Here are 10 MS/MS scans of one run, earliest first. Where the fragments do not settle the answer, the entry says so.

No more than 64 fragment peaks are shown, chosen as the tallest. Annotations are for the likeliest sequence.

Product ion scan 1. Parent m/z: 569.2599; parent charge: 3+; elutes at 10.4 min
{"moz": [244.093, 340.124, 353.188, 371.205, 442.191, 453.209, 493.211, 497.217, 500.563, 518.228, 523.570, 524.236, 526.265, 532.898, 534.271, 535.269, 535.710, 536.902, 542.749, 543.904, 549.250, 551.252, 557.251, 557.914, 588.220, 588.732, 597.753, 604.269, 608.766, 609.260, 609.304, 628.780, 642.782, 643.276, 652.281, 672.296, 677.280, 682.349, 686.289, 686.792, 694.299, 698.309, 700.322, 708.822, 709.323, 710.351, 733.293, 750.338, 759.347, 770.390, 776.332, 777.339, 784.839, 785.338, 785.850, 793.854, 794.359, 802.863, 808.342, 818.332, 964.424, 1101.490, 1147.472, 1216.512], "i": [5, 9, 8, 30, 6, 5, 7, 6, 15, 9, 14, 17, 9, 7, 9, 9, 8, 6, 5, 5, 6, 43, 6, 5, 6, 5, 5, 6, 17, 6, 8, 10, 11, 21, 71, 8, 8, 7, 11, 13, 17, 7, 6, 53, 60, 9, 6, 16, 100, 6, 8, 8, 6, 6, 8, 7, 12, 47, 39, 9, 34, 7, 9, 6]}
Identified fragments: none
Candidates: unidentified
Neutral mass: 1704.758 Da

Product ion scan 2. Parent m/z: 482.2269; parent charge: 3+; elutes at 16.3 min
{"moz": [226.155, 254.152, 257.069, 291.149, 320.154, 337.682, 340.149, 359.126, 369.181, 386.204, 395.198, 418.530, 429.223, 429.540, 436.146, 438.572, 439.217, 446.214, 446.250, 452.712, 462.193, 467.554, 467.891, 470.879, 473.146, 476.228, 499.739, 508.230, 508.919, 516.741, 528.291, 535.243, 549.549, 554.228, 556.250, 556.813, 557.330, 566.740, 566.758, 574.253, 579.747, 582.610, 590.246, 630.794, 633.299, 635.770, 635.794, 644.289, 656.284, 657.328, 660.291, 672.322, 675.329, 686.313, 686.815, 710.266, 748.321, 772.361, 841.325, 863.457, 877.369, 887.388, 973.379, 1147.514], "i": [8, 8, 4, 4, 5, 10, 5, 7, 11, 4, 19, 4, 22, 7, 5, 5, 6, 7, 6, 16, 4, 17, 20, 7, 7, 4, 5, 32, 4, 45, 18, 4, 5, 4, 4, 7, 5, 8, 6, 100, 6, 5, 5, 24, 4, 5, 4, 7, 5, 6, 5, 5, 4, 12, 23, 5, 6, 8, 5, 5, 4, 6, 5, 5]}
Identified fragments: 446.25 y3 | 337.68 y5(2+) | 395.20 y6(2+) | 452.71 y7(2+) | 516.74 y8(2+) | 1147.51 y9 | 574.25 y9(2+) | 630.79 y10(2+) | 672.32 y11(2+) | 656.28 b6 | 635.77 b11(2+) | 429.22 y3-NH3 | 528.29 y4-NH3 | 657.33 y5-NH3 | 772.36 y6-NH3 | 887.39 y7-NH3 | 508.23 y8-NH3(2+) | 476.23 precursor-H2O(3+)
Candidates:
* TT(-18.01)LDQDDEVRDR: 70%
* T(-18.01)TLDQDDEVRDR: 20%
Neutral mass: 1443.659 Da

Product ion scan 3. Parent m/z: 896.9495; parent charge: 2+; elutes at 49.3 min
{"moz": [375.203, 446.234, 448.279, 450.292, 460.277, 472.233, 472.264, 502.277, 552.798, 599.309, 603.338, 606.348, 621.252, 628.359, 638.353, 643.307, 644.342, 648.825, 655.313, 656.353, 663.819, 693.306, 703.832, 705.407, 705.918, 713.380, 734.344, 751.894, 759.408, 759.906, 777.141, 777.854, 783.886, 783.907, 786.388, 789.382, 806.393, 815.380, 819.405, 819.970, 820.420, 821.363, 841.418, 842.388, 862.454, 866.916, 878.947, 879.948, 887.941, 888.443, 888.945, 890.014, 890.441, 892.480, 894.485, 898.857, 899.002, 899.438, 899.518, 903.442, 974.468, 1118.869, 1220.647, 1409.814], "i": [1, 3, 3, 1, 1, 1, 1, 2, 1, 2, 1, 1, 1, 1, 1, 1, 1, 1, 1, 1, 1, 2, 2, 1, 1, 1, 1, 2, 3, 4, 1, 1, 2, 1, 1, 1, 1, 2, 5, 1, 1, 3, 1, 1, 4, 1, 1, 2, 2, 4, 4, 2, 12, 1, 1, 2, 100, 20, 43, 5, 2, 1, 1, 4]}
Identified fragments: none
Candidates: not identified
Neutral mass: 1791.884 Da

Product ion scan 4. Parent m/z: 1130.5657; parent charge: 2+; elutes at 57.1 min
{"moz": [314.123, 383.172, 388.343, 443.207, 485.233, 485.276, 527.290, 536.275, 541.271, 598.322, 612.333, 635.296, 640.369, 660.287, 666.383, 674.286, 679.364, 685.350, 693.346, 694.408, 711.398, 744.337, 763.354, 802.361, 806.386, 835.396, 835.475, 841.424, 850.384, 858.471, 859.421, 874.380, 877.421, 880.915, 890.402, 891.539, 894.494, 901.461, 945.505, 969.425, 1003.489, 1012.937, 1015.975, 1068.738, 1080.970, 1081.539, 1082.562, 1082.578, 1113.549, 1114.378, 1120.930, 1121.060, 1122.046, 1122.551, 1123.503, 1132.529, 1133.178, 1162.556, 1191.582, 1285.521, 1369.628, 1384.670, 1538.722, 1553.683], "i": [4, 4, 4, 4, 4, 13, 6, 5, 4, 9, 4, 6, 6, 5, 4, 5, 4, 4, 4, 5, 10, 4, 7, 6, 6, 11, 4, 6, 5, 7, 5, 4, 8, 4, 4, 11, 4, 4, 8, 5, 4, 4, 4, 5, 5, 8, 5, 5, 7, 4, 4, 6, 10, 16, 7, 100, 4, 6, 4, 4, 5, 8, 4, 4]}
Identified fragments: 763.35 y8 | 850.38 y9 | 1191.58 y12 | 541.27 b6 | 841.42 b9 | 1121.06 precursor-H2O(2+)
Candidates:
* NAANAVGDKINEVISGSSAEANK via the M+1 peak: 55%
* NAANAVGDKIN(+0.98)EVISGSSAEANK: 5%
* none of these: 40%
Neutral mass: 2259.117 Da (M+1 peak)

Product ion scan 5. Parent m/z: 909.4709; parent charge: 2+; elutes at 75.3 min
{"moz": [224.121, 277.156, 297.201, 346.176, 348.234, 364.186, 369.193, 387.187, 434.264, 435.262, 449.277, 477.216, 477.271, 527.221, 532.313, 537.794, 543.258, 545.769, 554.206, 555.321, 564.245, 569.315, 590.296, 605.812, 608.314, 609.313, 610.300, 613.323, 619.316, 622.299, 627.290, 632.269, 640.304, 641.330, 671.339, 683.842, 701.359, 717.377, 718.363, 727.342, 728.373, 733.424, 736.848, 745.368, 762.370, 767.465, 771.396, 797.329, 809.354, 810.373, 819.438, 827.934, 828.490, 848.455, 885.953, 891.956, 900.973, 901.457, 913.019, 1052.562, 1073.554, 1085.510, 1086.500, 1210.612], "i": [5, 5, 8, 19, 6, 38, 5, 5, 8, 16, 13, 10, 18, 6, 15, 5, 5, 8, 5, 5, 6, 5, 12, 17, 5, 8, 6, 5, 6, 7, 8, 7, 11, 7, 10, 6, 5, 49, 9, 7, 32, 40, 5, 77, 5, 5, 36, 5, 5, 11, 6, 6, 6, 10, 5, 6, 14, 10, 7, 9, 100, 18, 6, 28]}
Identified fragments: 733.42 y6 | 848.46 y7 | 1073.55 y9 | 1210.61 y10 | 605.81 y10(2+) | 671.34 y11(2+) | 771.40 y13(2+) | 827.93 y14(2+) | 277.16 b2 | 364.19 b3 | 477.27 b4 | 608.31 b5 | 745.37 b6 | 1085.51 b9 | 543.26 b9(2+) | 346.18 b3-H2O | 590.30 b5-H2O | 449.28 a4 | 717.38 a6
Candidates:
* YLSIMHPQDW(+15.99)LLGTK: 45%
* none of these: 55%
Neutral mass: 1816.927 Da

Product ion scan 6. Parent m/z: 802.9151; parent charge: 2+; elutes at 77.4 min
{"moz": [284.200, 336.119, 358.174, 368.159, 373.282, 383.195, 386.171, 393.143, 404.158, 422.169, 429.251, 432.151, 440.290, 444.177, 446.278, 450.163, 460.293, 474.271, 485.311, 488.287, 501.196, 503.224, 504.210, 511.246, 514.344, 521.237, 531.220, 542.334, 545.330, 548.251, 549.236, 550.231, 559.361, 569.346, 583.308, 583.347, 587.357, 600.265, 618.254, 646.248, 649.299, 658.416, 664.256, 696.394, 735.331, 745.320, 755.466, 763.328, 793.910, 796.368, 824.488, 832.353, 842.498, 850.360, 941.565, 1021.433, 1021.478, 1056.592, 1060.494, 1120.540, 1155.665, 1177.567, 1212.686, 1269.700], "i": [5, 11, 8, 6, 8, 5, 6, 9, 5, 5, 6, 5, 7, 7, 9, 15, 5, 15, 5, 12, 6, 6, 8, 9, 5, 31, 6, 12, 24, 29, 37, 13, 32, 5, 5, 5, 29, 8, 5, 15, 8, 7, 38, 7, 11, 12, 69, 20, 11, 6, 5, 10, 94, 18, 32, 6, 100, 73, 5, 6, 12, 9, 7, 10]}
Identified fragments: 373.28 y3 | 545.33 y5 | 658.42 y6 | 755.47 y7 | 842.50 y8 | 941.57 y9 | 1056.59 y10 | 1155.67 y11 | 1212.69 y12 | 1269.70 y13 | 336.12 b3 | 393.14 b4 | 450.16 b5 | 549.24 b6 | 664.26 b7 | 763.33 b8 | 850.36 b9 | 1060.49 b11 | 824.49 y8-H2O | 432.15 b5-H2O | 531.22 b6-H2O | 646.25 b7-H2O | 745.32 b8-H2O | 832.35 b9-H2O | 422.17 a5 | 521.24 a6 | 735.33 a8 | 793.91 precursor-H2O(2+) | 383.20 internal-PIGD
Candidates:
* YGDGGVDVSPIGDLLK: 75%
* none of these: 25%
Neutral mass: 1603.816 Da

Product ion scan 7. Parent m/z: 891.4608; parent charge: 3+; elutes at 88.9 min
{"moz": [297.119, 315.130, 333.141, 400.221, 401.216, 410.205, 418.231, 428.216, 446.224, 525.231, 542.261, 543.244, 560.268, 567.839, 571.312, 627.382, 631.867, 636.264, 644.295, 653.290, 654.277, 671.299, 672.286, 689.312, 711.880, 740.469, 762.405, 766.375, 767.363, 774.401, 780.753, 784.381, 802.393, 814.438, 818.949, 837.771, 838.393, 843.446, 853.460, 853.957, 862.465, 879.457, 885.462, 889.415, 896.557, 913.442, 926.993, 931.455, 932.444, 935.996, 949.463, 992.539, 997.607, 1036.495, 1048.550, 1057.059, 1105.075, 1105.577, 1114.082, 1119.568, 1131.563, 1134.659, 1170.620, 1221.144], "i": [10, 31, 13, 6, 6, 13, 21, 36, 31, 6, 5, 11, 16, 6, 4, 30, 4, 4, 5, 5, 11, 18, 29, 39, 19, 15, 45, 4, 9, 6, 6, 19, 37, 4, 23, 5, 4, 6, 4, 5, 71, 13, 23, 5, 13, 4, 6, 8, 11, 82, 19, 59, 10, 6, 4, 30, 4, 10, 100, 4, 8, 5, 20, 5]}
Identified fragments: 740.47 y6 | 896.56 y8 | 997.61 y9 | 1134.66 y10 | 567.84 y10(2+) | 631.87 y11(2+) | 711.88 y12(2+) | 762.41 y13(2+) | 818.95 y14(2+) | 862.47 y15(2+) | 936.00 y16(2+) | 992.54 y17(2+) | 1057.06 y18(2+) | 1114.08 y19(2+) | 1170.62 y20(2+) | 1221.14 y21(2+) | 814.44 y21(3+) | 843.45 y22(3+) | 333.14 b4 | 446.22 b5 | 560.27 b6 | 689.31 b7 | 802.39 b8 | 949.46 b9 | 1036.50 b10 | 838.39 b15(2+) | 853.46 y15-H2O(2+) | 853.96 y15-NH3(2+) | 926.99 y16-H2O(2+) | 1048.55 y18-NH3(2+) | 1105.08 y19-H2O(2+) | 1105.58 y19-NH3(2+) | 315.13 b4-H2O | 428.22 b5-H2O | 542.26 b6-H2O | 543.24 b6-NH3 | 671.30 b7-H2O | 672.29 b7-NH3 | 784.38 b8-H2O | 931.46 b9-H2O | 932.44 b9-NH3 | 1131.56 b11-H2O | 418.23 a5 | 774.40 a8 | 885.46 precursor-H2O(3+)
Candidates:
* SGSTINELFSITC(+57.02)QHTGVVPE(+14.02)LLR: 35%
* none of these: 65%
Neutral mass: 2671.361 Da

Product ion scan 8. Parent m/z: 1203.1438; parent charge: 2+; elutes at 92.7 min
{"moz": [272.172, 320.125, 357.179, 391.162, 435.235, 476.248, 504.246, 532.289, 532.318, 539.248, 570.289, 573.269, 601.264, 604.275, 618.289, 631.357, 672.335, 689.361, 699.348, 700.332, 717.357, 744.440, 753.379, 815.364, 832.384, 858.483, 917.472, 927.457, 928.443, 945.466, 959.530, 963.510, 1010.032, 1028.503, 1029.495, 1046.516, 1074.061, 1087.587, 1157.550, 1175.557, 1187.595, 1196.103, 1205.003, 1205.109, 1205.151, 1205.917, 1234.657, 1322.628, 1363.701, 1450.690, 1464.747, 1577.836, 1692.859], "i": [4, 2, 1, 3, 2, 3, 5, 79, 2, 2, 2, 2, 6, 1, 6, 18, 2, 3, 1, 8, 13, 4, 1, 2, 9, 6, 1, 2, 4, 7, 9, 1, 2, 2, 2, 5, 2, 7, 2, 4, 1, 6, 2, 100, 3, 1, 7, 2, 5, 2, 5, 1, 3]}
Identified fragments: 539.25 y5 | 753.38 y7 | 963.51 y9
Candidates:
* VVSNFVLQALQNEPITIYGSGK(+27.99): 40%
* none of these: 60%
Neutral mass: 2404.273 Da

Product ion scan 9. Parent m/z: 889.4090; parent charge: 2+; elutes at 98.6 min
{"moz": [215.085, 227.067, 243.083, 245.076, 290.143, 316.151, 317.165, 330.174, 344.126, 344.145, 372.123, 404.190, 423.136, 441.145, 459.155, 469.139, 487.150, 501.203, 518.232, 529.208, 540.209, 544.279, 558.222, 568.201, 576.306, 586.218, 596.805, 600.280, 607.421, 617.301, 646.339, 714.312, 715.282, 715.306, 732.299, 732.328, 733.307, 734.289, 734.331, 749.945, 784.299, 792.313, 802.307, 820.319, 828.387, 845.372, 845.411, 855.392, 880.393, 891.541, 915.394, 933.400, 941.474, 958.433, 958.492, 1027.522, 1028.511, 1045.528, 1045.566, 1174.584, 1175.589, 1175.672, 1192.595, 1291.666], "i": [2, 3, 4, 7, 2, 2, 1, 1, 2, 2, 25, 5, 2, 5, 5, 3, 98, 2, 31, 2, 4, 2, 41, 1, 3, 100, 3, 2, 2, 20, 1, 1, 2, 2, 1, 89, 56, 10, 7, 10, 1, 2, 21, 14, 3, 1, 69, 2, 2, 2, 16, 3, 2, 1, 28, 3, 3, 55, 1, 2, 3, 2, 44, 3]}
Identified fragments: 290.14 y2 | 404.19 y3 | 518.23 y4 | 617.30 y5 | 732.33 y6 | 845.41 y7 | 958.49 y8 | 1045.53 y9 | 1192.60 y10 | 596.81 y10(2+) | 1291.67 y11 | 646.34 y11(2+) | 243.08 b2 | 372.12 b3 | 487.15 b4 | 586.22 b5 | 820.32 b7 | 933.40 b8 | 501.20 y4-NH3 | 600.28 y5-NH3 | 714.31 y6-H2O | 715.31 y6-NH3 | 828.39 y7-NH3 | 941.47 y8-NH3 | 1027.52 y9-H2O | 1028.51 y9-NH3 | 1174.58 y10-H2O | 469.14 b4-H2O | 715.28 b6-H2O | 802.31 b7-H2O | 915.39 b8-H2O | 215.09 a2 | 344.13 a3 | 459.16 a4 | 558.22 a5 | 227.07 internal-ED-H2O | 245.08 internal-ED | 344.15 internal-VED | 1175.59 y10-H2O+i
Candidates:
* C(+39.99)VEDVFSLIDVNNDR: 75%
* none of these: 25%
Neutral mass: 1776.803 Da

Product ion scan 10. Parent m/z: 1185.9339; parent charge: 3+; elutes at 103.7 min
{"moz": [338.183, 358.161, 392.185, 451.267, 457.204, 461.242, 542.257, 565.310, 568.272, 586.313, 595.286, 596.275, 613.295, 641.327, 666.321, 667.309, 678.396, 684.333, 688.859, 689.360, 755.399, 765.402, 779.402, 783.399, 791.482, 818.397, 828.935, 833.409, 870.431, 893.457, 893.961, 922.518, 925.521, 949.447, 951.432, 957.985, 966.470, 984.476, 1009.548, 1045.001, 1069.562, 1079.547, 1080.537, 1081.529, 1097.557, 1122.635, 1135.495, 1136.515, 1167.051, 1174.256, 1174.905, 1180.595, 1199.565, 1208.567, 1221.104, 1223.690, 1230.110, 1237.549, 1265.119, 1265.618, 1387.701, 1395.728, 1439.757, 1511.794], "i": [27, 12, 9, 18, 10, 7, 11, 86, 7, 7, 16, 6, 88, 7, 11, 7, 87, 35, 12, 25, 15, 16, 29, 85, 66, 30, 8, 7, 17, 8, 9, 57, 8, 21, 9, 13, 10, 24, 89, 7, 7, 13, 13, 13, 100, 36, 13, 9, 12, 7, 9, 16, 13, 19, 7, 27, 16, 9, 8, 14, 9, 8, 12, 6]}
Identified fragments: 338.18 y2 | 451.27 y3 | 565.31 y4 | 678.40 y5 | 791.48 y6 | 922.52 y7 | 1009.55 y8 | 1122.64 y9 | 1223.69 y10 | 1439.76 y12 | 1081.53 y18(2+) | 1230.11 y21(2+) | 457.20 b5 | 1221.10 y21-H2O(2+) | 779.40 b9-H2O | 1079.55 b12-NH3 | 358.16 internal-VEE | 392.19 internal-YVE | 461.24 internal-PSLY
Candidates:
* AAGEQGIAVAN(+0.98)IPSLYVEEMADTTLSMILNLYR via the M+1 peak: 70%
* AAGEQGIAVANIPSLYVEEMADTTLSMILNLYR via the M+2 peak: 20%
Neutral mass: 3554.780 Da (M+1 peak)

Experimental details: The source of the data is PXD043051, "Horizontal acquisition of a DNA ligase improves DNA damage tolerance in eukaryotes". Species of origin: Adineta vaga. The sample: material: whole animal soluble protein extract. Digested with trypsin. Mass spectrometer: timsTOF Pro.